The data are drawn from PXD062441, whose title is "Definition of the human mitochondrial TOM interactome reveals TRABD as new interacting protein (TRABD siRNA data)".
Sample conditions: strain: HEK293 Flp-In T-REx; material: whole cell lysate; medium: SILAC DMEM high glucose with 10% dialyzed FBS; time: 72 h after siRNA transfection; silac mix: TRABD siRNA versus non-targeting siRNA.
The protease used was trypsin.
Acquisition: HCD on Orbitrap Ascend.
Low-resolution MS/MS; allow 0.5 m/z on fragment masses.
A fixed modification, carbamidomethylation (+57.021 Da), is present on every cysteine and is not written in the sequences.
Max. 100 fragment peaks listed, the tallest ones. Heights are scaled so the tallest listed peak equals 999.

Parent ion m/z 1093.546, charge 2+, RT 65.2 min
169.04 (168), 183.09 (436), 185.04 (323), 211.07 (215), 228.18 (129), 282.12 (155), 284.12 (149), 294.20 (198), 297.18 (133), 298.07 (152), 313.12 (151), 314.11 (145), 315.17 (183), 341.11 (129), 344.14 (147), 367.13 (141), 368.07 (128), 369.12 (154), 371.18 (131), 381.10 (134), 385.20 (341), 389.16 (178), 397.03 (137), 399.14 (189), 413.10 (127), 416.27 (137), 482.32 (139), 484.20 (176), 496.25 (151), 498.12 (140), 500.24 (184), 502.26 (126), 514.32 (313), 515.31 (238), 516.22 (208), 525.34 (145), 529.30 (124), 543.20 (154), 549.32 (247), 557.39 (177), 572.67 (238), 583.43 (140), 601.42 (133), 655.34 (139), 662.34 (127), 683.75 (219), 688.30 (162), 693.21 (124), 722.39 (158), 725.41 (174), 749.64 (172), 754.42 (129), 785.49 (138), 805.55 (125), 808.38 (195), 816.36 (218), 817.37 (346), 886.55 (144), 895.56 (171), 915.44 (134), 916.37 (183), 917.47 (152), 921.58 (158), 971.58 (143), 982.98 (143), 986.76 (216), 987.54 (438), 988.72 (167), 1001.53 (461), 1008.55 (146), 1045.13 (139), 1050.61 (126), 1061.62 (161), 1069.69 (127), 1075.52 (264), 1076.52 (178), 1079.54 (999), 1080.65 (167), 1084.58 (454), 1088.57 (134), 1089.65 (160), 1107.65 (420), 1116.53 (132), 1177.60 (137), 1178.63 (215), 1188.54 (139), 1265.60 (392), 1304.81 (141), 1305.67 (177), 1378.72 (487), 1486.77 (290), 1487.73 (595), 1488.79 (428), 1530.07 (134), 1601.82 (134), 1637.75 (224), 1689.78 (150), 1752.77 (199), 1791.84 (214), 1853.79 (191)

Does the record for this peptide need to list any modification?
Yes, record a heavy SILAC label on K1 and a heavy SILAC label on R19.

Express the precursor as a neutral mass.
The neutral mass is 2185.077 Da, from (m/z − 1.00728) × 2.

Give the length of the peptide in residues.
A total of 19 residues.

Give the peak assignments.
ion	m/z
y1 +R[Label:13C(6)15N(4)]	185.04
y3 +AE	385.20
y4 +D	500.24
y5 +T	601.42
y7 +FF	895.56
y9 +PS	1079.54
y10 +V	1178.63
y11 +S	1265.60
y12 +I	1378.72
y14 +CV	1637.75
y15 +D	1752.77
y16 +T	1853.79
b5	549.32
b7 +CV	808.38
b8 +I	921.58
b9 +S	1008.55
b10 +V	1107.65
b18^2	1001.53
y2-NH3	297.18
b3-H2O	315.17
b4-H2O	416.27
b10-H2O	1089.65
parent-H2O^2	1084.58
y9 13C	1080.65

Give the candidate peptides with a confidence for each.
- K[Label:13C(6)15N(2)]PVTDCVISVPSFFTDAER[Label:13C(6)15N(4)] (99%)

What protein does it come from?
Heat shock protein 105 kDa (HSPH1, Q92598), residues 135 to 153.

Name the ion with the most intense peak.
m/z 1079.54 is identified as y9, representing the last 9 residues (PSFFTDAER), charge 1+.